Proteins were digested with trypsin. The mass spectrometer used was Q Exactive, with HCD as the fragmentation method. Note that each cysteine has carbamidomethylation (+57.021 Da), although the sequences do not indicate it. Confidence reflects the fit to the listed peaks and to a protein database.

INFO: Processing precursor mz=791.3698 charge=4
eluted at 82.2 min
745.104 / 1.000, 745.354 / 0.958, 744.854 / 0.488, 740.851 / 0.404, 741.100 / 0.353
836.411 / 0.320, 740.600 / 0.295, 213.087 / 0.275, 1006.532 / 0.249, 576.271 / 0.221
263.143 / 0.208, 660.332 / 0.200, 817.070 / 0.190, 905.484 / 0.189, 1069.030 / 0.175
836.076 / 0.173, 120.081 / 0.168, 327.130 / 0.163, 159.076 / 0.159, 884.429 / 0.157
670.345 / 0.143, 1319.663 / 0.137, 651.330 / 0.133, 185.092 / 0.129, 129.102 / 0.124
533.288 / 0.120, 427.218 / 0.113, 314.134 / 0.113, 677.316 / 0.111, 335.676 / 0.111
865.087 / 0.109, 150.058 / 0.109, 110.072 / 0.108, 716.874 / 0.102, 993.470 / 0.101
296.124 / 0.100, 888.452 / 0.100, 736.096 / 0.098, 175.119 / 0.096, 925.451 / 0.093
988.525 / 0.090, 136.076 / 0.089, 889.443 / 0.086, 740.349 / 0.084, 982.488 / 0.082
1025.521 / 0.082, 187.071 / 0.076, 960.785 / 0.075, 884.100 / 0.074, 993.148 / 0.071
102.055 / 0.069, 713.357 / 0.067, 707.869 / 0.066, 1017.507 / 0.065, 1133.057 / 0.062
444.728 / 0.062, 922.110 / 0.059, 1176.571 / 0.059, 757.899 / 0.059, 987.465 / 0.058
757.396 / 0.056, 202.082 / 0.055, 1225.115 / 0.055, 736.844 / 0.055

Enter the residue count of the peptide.
It contains 29 residues.

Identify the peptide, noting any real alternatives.
DAPDNGSGPSQSSLYVRDEGLEFAHNMIR
Certainty: 99%

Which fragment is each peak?
175.12 (y1) | 533.29 (y4) | 670.35 (y5) | 335.68 (y5²⁺) | 888.45 (y7) | 444.73 (y7²⁺) | 1017.51 (y8) | 925.45 (y15²⁺) | 1025.52 (y17²⁺) | 1069.03 (y18²⁺) | 1133.06 (y19²⁺) | 1176.57 (y20²⁺) | 1225.12 (y21²⁺) | 817.07 (y21³⁺) | 836.08 (y22³⁺) | 865.09 (y23³⁺) | 884.10 (y24³⁺) | 922.11 (y25³⁺) | 744.85 (y27⁴⁺) | 187.07 (b2) | 159.08 (a2) | 202.08 (int GSG) | 327.13 (int PDN) | 102.06 (Imm-E) | 110.07 (Imm-H) | 120.08 (Imm-F) | 136.08 (Imm-Y) | 745.10 (y27⁴⁺ isotope) | 745.35 (y27⁴⁺ 2nd isotope) | 836.41 (y22³⁺ isotope) | 884.43 (y24³⁺ isotope)